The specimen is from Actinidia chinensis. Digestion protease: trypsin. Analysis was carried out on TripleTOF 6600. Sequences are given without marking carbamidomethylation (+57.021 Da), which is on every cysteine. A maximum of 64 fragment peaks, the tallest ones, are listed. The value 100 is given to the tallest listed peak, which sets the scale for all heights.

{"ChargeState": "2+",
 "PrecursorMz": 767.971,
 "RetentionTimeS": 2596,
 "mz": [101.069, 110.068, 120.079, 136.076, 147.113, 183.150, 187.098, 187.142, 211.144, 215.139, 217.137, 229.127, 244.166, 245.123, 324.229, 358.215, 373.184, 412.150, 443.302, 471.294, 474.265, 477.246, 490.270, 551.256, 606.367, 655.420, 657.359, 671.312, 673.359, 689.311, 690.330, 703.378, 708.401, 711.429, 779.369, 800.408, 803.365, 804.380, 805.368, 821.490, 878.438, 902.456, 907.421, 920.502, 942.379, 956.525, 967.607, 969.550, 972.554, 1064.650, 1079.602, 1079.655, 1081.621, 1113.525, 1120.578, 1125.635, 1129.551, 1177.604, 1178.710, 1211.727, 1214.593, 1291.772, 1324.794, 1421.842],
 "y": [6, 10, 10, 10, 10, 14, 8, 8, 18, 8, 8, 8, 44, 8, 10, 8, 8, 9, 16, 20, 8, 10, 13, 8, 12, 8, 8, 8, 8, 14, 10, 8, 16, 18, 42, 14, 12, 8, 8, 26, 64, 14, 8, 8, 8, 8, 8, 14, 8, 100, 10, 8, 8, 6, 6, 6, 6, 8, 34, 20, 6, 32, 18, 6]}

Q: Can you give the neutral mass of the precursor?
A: In daltons, 1533.927, from (m/z − 1.00728) × 2.

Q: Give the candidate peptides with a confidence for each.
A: LPLFPQIAQAVIPK 99%

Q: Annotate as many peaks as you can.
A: 147.113 is y1, 244.166 is y2, 655.420 is y6, 967.607 is y9, 1064.650 is y10, 1211.727 is y11, 606.367 is y11(2+), 1324.794 is y12, 1421.842 is y13, 711.429 is y13(2+), 211.144 is b2, 324.229 is b3, 471.294 is b4, 1178.710 is b11, 1291.772 is b12, 183.150 is a2, 443.302 is a4, 358.215 is int PLF, 120.079 is imm F

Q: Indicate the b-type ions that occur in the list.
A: b2, b3, b4, b11 and b12.